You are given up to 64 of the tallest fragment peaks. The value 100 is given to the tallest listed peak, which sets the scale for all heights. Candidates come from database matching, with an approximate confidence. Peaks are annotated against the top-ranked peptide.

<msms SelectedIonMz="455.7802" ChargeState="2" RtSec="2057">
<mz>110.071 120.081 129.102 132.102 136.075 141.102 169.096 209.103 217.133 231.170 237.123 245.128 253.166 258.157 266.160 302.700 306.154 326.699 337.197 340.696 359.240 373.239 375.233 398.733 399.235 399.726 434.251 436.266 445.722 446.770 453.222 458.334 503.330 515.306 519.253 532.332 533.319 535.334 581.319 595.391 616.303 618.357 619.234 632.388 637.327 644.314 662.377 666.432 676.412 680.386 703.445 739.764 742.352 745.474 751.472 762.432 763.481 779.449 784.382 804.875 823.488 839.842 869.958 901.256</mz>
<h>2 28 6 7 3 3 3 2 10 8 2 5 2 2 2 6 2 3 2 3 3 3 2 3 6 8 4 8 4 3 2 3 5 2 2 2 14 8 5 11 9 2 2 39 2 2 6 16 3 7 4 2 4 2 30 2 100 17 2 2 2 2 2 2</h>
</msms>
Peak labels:
y1 +L: 132.102
y2 +V: 231.170
y4 +KV: 458.334
y5 +H: 595.391
y6 +A: 666.432
y7 +P: 763.481
b2 +FP: 245.128
b4 +AH: 453.222
b5 +K: 581.319
b6 +V: 680.386
b6++: 340.696
b7 +V: 779.449
b6-H2O: 662.377
b7-NH3: 762.432
a2: 217.133
prec-H2O++: 446.770
int(PA-CO): 141.102
int(PA): 169.096
int(AH): 209.103
int(HK): 266.160
int(PAH): 306.154
int(AHK): 337.197
int(PAHK): 434.251
int(AHKV): 436.266
int(PAHKV): 533.319
int(PAHKVV): 632.388
immonium H: 110.071
immonium F: 120.081
Call: FPAHKVVL [high]
Modified residues: none | Chemical formula: C45H71N11O9 | Precursor error: +2.4 ppm | Cleavages seen: 7 of 7 | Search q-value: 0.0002 | Protein match: Kelch-like protein 26 (KLHL26, Q53HC5) | Protein positions: 74-81 | Species: Homo sapiens | Order not fixed by the main ion series: none

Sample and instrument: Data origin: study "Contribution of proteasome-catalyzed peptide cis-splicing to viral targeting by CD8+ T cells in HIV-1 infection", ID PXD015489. Sample source (organism): Homo sapiens. The sample: strain: C8166; material: T cell line cells; treatment: HIV-1 IIIB infection; extract: HLA class I-bound peptides (W6/32 immunoprecipitation). Peptides analyzed as is, no protease digest. Recorded on Orbitrap Fusion Lumos.